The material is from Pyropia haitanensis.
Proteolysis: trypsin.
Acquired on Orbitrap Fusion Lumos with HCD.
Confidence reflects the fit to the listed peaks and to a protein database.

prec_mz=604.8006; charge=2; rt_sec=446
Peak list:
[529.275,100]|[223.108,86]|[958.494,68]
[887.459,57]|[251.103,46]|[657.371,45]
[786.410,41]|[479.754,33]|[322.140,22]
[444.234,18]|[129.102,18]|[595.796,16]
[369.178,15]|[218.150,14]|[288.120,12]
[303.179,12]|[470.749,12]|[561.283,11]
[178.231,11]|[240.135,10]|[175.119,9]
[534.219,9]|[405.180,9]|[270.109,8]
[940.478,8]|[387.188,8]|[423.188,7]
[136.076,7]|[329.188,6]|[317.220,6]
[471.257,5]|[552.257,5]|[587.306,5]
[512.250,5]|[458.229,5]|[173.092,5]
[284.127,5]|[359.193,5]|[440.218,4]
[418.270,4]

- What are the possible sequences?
  * SYATEKPEGAR (confidence 99%)

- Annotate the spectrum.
  imm Y (136.076), int. AT (173.092), y1 (175.119), a2 (223.108), b2 (251.103), int. PEG (284.127), y3 (303.179), b3 (322.140), y6(2+) (329.188), int. TEK (359.193), b4-H2O (405.180), b4 (423.188), y8(2+) (444.234), y9-H2O(2+) (470.749), y9(2+) (479.754), y5-NH3 (512.250), y5 (529.275), b5-H2O (534.219), y10(2+) (561.283), precursor-H2O(2+) (595.796), y6 (657.371), y7 (786.410), y8 (887.459), y9-H2O (940.478), y9 (958.494)

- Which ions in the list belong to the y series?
  y1, y3, y5, y6, y7, y8, y9 and y10.

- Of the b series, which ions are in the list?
  b2, b3 and b4.